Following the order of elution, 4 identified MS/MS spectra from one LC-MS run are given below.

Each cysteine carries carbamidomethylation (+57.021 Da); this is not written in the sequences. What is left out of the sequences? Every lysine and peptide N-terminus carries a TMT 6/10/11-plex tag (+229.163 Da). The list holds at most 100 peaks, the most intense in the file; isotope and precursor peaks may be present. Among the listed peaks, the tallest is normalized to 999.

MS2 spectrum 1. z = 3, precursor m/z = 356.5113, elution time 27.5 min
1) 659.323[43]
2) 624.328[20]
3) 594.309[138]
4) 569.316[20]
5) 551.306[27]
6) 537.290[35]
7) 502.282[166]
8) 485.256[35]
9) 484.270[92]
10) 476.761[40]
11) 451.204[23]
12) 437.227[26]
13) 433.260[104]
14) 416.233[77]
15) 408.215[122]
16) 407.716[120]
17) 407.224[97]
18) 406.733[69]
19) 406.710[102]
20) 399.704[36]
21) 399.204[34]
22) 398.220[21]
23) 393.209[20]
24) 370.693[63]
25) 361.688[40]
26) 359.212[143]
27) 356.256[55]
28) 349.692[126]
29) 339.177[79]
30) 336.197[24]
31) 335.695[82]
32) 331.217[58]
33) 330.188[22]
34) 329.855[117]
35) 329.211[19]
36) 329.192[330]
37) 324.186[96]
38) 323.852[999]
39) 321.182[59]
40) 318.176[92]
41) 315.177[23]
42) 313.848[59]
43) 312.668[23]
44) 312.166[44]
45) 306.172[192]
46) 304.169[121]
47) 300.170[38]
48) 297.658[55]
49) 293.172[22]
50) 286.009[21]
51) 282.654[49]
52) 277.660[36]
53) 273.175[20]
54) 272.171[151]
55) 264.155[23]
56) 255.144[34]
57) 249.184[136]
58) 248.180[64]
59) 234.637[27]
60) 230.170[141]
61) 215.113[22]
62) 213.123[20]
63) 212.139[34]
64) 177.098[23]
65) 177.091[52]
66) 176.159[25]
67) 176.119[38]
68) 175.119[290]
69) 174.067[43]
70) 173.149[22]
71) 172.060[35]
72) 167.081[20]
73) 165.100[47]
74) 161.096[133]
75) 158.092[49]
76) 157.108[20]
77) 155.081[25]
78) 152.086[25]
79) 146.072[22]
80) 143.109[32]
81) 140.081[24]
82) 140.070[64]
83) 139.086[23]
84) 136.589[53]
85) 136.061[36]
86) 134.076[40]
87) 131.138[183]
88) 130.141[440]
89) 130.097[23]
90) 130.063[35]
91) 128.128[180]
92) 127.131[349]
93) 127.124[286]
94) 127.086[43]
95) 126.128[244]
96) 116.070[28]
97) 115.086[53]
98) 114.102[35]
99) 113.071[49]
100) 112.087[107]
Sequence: EGS(+79.97)RGPR
Estimated confidence: 0.99
Monoisotopic mass: 1066.5124 Da; Precursor mass error: -0.3 ppm; Precursor neutral mass: 1066.512 Da
Identified fragments: 323.852 [parent-H3PO4+++], 130.141 [tag reporter], 127.131 [tag reporter], 329.192 [y(3)], 175.119 [y(1)], 127.124 [tag reporter], 126.128 [tag reporter], 306.172 [y(6)-H3PO4++], 131.138 [tag reporter], 128.128 [tag reporter], 272.171 [y(2)], 359.212 [b(1)], 230.170 [tag ion], 349.692 [b(5)-H3PO4++], 112.087 [immonium R-NH3], 324.186 [parent-H3PO4+++ isotope], 416.233 [b(2)], 321.182 [b(4)-H3PO4++], 331.217 [a(1)], 136.589 [y(2)++], 158.092 [y(1)-NH3], 165.100 [y(3)++], 312.166 [y(3)-NH3], 127.086 [internal-GP-CO], 277.660 [y(5)-H3PO4++], 485.256 [b(3)-H3PO4], 255.144 [y(2)-NH3], 234.637 [y(4)-NH3++], 155.081 [internal-GP], 398.220 [b(2)-H2O], 157.108 [y(1)-H2O], 273.175 [y(2) isotope]

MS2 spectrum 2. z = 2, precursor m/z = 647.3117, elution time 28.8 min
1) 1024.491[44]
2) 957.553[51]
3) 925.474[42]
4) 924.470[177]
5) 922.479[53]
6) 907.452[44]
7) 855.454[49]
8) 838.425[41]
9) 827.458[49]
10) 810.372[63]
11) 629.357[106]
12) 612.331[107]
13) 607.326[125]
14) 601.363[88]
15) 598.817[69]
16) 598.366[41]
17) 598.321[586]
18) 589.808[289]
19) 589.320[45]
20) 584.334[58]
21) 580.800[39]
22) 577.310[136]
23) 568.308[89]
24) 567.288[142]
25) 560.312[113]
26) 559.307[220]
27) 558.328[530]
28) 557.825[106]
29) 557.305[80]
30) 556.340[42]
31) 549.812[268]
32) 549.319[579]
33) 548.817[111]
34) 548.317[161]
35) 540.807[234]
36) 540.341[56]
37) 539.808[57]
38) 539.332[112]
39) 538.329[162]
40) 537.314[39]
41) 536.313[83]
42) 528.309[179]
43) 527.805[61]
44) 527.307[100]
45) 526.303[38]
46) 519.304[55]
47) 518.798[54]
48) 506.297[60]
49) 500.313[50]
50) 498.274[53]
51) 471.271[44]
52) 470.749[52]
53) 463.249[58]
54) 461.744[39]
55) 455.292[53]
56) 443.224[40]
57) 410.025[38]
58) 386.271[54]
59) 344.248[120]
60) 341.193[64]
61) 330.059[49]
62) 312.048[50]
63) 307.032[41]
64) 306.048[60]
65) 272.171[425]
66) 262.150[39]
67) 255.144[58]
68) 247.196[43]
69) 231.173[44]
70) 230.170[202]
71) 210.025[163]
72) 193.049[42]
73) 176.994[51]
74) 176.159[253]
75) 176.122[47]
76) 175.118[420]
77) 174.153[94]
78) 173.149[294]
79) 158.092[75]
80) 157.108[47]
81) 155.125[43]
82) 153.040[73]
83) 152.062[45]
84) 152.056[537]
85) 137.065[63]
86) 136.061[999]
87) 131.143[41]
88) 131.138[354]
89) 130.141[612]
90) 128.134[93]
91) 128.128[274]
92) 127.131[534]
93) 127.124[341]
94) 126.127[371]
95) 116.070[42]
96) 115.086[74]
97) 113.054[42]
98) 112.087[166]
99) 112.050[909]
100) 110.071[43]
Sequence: RNEPES(+79.97)PR
Estimated confidence: 0.99
Monoisotopic mass: 1292.6077 Da; Precursor mass error: +0.9 ppm; Precursor neutral mass: 1292.609 Da
Identified fragments: 130.141 [tag reporter], 598.321 [parent-H3PO4++], 127.131 [tag reporter], 272.171 [y(2)], 175.118 [y(1)], 126.127 [tag reporter], 131.138 [tag reporter], 127.124 [tag reporter], 128.128 [tag reporter], 230.170 [tag ion], 924.470 [b(6)-H3PO4], 112.087 [immonium R-NH3], 567.288 [y(5)-H3PO4], 612.331 [b(3)-NH3], 629.357 [b(3)], 128.134 [tag reporter], 601.363 [a(3)], 158.092 [y(1)-NH3], 598.817 [parent-H3PO4++ isotope], 341.193 [y(3)-H3PO4], 810.372 [y(7)-H3PO4], 255.144 [y(2)-NH3], 386.271 [b(1)], 500.313 [b(2)], 827.458 [a(5)], 855.454 [b(5)], 176.122 [y(1) isotope], 157.108 [y(1)-H2O], 231.173 [tag ion isotope], 925.474 [b(6)-H3PO4 isotope], 838.425 [b(5)-NH3], 131.143 [tag reporter]

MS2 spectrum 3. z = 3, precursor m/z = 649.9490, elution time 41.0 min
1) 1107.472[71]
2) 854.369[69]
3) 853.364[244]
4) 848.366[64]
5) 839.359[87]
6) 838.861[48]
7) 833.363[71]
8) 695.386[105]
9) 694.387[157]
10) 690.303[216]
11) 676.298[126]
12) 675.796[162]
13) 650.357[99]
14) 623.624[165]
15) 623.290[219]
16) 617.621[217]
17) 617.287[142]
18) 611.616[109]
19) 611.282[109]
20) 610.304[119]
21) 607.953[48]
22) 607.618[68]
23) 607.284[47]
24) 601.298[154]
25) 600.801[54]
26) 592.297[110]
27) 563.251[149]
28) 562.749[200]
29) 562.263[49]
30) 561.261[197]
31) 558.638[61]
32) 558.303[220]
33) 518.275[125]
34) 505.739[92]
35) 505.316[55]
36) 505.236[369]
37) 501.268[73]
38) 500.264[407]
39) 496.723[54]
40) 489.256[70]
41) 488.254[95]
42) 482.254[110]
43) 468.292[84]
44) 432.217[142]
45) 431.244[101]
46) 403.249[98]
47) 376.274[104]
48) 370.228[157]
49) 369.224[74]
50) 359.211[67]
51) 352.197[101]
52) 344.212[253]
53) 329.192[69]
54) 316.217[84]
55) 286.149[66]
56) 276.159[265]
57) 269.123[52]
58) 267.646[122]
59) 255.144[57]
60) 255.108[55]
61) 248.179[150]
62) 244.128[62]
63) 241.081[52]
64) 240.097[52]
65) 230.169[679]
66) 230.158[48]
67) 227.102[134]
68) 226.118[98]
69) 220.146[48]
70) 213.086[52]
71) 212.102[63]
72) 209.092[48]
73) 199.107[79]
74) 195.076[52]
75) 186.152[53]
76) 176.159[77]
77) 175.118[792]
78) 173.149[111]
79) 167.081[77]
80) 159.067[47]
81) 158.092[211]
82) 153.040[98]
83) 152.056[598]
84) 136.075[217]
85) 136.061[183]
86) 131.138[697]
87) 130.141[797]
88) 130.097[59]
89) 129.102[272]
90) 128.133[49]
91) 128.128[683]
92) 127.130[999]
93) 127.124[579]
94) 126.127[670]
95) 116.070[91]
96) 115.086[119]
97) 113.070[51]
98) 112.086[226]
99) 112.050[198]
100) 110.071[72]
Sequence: NSS(+79.97)PEDRYEEQER
Estimated confidence: 0.99
Monoisotopic mass: 1946.8210 Da; Precursor mass error: +2.1 ppm; Precursor neutral mass: 1946.825 Da
Identified fragments: 127.130 [tag reporter], 130.141 [tag reporter], 175.118 [y(1)], 131.138 [tag reporter], 128.128 [tag reporter], 230.169 [tag ion], 126.127 [tag reporter], 127.124 [tag reporter], 500.264 [b(3)-H3PO4], 505.236 [y(7)++], 344.212 [b(1)], 853.364 [y(6)], 112.086 [immonium R-NH3], 617.621 [parent-H3PO4+++ isotope], 136.075 [immonium Y], 690.303 [y(5)], 158.092 [y(1)-NH3], 562.749 [y(8)++], 561.261 [y(4)], 675.796 [y(10)++], 563.251 [y(8)++ isotope], 617.287 [parent-H3PO4+++], 432.217 [y(3)], 676.298 [y(10)++ isotope], 431.244 [b(2)], 403.249 [a(2)], 505.739 [y(7)++ isotope], 316.217 [a(1)], 501.268 [b(3)-H3PO4 isotope], 1107.472 [y(8)-NH3], 854.369 [y(6) isotope], 286.149 [y(2)-H2O], 496.723 [y(7)-NH3++], 128.133 [tag reporter], 562.263 [y(4) isotope]

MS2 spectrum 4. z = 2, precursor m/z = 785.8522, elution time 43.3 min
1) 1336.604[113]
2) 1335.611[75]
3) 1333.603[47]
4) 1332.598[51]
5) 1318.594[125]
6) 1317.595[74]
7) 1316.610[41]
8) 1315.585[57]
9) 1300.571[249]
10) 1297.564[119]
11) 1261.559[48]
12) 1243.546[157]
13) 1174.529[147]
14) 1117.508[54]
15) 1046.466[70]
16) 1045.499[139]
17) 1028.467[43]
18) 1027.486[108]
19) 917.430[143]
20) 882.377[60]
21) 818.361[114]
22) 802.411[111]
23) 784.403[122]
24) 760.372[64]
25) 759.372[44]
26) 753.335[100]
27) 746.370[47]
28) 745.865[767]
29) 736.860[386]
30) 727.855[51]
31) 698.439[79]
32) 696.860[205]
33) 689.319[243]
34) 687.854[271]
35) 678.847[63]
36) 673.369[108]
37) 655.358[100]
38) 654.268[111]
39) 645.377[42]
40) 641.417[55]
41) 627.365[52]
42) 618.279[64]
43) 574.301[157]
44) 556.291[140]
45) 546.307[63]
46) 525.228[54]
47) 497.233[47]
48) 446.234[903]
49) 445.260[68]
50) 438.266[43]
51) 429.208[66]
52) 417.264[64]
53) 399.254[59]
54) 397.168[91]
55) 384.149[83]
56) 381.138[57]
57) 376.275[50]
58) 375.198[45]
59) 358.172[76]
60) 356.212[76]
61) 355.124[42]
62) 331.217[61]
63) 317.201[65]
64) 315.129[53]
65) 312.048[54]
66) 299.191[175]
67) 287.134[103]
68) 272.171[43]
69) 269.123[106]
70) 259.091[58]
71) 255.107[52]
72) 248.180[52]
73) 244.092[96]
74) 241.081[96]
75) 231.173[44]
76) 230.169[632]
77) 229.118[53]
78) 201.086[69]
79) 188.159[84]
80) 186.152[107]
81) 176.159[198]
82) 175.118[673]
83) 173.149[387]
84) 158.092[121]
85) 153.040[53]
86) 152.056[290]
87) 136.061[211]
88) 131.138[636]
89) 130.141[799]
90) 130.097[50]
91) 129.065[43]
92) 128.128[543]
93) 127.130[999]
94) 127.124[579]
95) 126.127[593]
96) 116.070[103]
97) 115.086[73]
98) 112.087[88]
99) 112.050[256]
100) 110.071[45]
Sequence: S(+79.97)GAEVEAGDAAER
Estimated confidence: 0.99
Monoisotopic mass: 1569.6875 Da; Precursor mass error: +1.5 ppm; Precursor neutral mass: 1569.690 Da
Identified fragments: 127.130 [tag reporter], 446.234 [y(4)], 130.141 [tag reporter], 175.118 [y(1)], 131.138 [tag reporter], 230.169 [tag ion], 126.127 [tag reporter], 127.124 [tag reporter], 128.128 [tag reporter], 736.860 [parent-H3PO4++], 689.319 [y(7)], 1174.529 [y(12)], 917.430 [y(9)], 556.291 [b(4)-H3PO4], 158.092 [y(1)-NH3], 818.361 [y(8)], 654.268 [b(4)], 1027.486 [b(9)-H3PO4], 287.134 [y(2)-NH3], 655.358 [b(5)-H3PO4], 753.335 [b(5)], 244.092 [internal-AGD], 397.168 [b(1)], 112.087 [immonium R-NH3], 356.212 [b(2)-H3PO4], 358.172 [y(3)-NH3], 1046.466 [y(10)], 429.208 [y(4)-NH3], 618.279 [y(6)], 882.377 [b(6)], 1117.508 [y(11)], 525.228 [b(3)], 315.129 [internal-AGDA], 497.233 [a(3)], 375.198 [y(3)], 231.173 [tag ion isotope], 1028.467 [y(10)-H2O]

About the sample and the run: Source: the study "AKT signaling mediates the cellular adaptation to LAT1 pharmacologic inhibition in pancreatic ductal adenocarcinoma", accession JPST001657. Taxonomy: Homo sapiens. Cell lysates digested, labelled with tandem mass tags, phosphopeptides enriched by immobilized metal affinity chromatography (stepwise elution fractions); LC-MS/MS on a Q Exactive with MS2-based TMT quantitation. Proteins were cut into peptides with trypsin. Source instrument: Q Exactive.